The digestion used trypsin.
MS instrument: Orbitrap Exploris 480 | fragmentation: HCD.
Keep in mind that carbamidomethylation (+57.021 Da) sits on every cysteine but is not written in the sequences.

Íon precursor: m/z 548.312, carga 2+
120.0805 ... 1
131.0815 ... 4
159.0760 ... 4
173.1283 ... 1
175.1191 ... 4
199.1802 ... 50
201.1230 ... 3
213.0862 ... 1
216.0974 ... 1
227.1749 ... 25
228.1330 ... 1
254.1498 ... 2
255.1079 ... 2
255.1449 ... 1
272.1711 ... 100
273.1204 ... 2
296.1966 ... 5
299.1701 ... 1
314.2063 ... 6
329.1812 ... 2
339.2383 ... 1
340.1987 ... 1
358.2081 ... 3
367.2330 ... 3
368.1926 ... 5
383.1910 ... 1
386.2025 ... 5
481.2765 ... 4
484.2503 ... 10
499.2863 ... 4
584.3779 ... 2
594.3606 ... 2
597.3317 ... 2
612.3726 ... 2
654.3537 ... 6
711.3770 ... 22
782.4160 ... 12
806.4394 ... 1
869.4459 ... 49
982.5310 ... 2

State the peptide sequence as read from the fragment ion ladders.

From precursor m/z 548.312 and charge 2+, the neutral mass comes to 1094.609 Da.

Series: y; read from: C-terminus; start: water plus a proton (19.018):
y1 175.1191: +156.1013 = R
y2 272.1711: +97.0520 = P
y4 484.2503: +212.0792 = tentatively D + P, order unknown
y5 597.3317: +113.0814 = L/I
y6 654.3537: +57.0220 = G
y7 711.3770: +57.0233 = G
y8 782.4160: +71.0390 = A
y9 869.4459: +87.0299 = S
y10 982.5310: +113.0851 = L/I
The gap from the last y ion to the whole peptide (MH+) is 113.09, which corresponds to L/I

b series, read from the N-terminus, beginning at a proton (1.007):
b2 227.1749: +226.1676 = tentatively L/I + L/I
b3 314.2063: +87.0314 = S
b ion 499.2863: +185.0800 = tentatively A + N, or G + Q, order unknown
b ion 612.3726: +113.0863 = L/I

Reading, N- to C-terminus: LLSAGGL{212.0792}PR (unresolved stretches are given as masses). L is written for L/I.

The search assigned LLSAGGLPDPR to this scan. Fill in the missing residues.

212.0792: PD, 212.080 by calculation
Whole peptide: calculated 1094.608 Da, measured 1094.609.

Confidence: 0.99
Ions assigned: y2 272.17; a2 199.18; y9 869.45; b2 227.17; y7 711.38; y8 782.42; y4 484.25; y6 654.35; b3 314.21; b3-H2O 296.20; internal SA 159.08; b6-H2O 481.28; b6 499.29; internal SA-CO 131.08; y1 175.12; internal LS 201.12; b4-H2O 367.23; b7-H2O 594.36; a7 584.38; y10 982.53; internal SAGG 273.12; b7 612.37; internal LSAG 329.18; y5 597.33; y2-NH3 255.14; b9-H2O 806.44; y5 2+ 299.17; internal GLPD 383.19; internal LS-CO 173.13; internal GGL 228.13; internal PD 213.09; internal SAG 216.10